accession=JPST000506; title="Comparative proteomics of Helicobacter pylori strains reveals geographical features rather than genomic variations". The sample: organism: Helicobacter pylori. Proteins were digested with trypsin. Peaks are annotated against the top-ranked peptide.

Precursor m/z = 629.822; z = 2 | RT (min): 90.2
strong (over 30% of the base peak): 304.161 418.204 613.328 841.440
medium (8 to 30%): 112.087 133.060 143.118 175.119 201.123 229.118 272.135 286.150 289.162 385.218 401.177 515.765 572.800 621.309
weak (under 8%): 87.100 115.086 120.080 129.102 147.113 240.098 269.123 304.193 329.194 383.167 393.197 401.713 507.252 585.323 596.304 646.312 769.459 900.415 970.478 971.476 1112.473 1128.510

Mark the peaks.
112.087 (Imm-R-NH3), 133.060 (y1), 201.123 (a2), 229.118 (b2), 272.135 (y2-NH3), 286.150 (internal ER), 289.162 (y2), 385.218 (internal IDR), 393.197 (y6-NH3²⁺), 401.177 (y3-NH3), 401.713 (y6²⁺), 418.204 (y3), 507.252 (y8-NH3²⁺), 515.765 (y8²⁺), 596.304 (b5-NH3), 613.328 (b5), 621.309 (p-NH3²⁺), 646.312 (y5), 841.440 (b7), 900.415 (y7-NH3), 970.478 (b8), 971.476 (b8 13C)

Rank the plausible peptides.
IDIDRIDERN [almost certain]

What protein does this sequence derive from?
DNA-directed RNA polymerase subunit omega (rpoZ, P60325, Helicobacter pylori), residues 65 to 74.

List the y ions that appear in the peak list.
y1, y2, y3, y5, y6 and y8.

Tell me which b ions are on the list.
b2, b5, b7 and b8.

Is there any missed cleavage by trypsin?
2; cleavage was missed after R5 and R9.